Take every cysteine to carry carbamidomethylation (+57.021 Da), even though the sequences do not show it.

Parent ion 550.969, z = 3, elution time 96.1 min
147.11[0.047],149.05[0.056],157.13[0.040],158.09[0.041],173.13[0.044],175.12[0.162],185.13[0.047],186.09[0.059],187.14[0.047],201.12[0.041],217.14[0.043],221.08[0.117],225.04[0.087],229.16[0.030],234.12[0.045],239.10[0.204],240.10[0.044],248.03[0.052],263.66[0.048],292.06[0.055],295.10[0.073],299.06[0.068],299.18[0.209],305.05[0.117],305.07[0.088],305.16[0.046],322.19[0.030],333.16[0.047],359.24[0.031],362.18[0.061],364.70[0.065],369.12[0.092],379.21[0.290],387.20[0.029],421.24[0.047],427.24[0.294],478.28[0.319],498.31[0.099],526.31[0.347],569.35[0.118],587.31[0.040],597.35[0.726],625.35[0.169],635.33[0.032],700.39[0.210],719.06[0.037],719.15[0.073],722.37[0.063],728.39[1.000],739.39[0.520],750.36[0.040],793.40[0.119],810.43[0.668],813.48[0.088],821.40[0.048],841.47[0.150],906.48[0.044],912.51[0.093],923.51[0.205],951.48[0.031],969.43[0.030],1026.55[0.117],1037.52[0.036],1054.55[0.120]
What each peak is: 157.13: internal-IA-CO, 158.09: y1-NH3, 175.12: y1, 185.13: internal-IA, 186.09: internal-AN, 263.66: b5^2+, 305.16: y2-NH3, 322.19: y2, 333.16: internal-ANF, 362.18: y3-NH3, 364.70: b7^2+, 379.21: y3, 421.24: b8^2+, 427.24: b4, 478.28: y4, 498.31: a5, 526.31: b5, 569.35: a6, 587.31: b11^2+, 597.35: b6, 625.35: y5, 700.39: a7, 722.37: y6-NH3, 728.39: b7, 739.39: y6, 793.40: y7-NH3, 810.43: y7, 813.48: a8, 841.47: b8, 906.48: y8-NH3, 912.51: b9, 923.51: y8, 1026.55: b10, 1037.52: y9-NH3, 1054.55: y9
Best candidate: RAAQVAMIANFVGFR (99%)
PTMs: none; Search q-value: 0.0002; Neutral mass: 1649.885 Da; Residues whose order the peaks leave open: R1-Q4

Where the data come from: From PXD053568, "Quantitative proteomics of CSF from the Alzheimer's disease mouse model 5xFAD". The sample analysed here came from Mus musculus. The sample: material: cerebrospinal fluid. The protein sample was treated with trypsin for digestion. Setup: Q Exactive HF, HCD.